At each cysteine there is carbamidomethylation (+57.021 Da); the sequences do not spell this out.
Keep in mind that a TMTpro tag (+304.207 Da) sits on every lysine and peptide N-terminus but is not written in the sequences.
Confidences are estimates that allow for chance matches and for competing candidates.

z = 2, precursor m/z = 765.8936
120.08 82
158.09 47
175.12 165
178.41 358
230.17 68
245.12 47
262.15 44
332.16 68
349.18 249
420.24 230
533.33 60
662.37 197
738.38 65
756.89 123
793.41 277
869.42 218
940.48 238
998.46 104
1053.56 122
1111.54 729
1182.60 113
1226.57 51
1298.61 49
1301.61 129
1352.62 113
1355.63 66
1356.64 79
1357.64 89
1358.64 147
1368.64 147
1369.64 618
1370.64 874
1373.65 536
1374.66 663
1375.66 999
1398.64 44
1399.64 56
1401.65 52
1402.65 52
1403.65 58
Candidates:
1) DIEMFLESSR (confidence 0.99)
Chemical formula: C60[13C]7H108N14[15N]2O22S; Theoretical neutral mass: 1529.7720 Da; Share of listed intensity explained: 38%; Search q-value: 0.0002; Source protein: Striatin-interacting protein 1 (STRIP1, Q5VSL9); Position in protein: 432-441; Protein's organism: Homo sapiens; Order not fixed by the main ion series: none
Explained peaks:
m/z 1111.54: y9
m/z 793.41: b4
m/z 349.18: y3
m/z 940.48: b5
m/z 420.24: b1
m/z 869.42: y7
m/z 662.37: b3
m/z 175.12: y1
m/z 756.89: precursor-H2O 2+
m/z 1053.56: b6
m/z 1182.60: b7
m/z 998.46: y8
m/z 120.08: Imm-F
m/z 332.16: y3-NH3
m/z 738.38: y6
m/z 533.33: b2
m/z 245.12: y2-NH3
m/z 158.09: y1-NH3
m/z 262.15: y2

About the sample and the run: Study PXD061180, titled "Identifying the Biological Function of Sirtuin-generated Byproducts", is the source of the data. Sample source (organism): Homo sapiens. Conditions of this sample: strain: HCT116; material: cell lysate; extract: soluble fraction after 48-58 °C heat gradient; multiplexed treatments: water control, O-acetyl-ADP-ribose, ADP-ribose, nicotinamide, NAD, AMP (1 mM each). Digestion: trypsin. The measurements used Orbitrap Fusion Lumos as the mass spectrometer and HCD for fragmentation.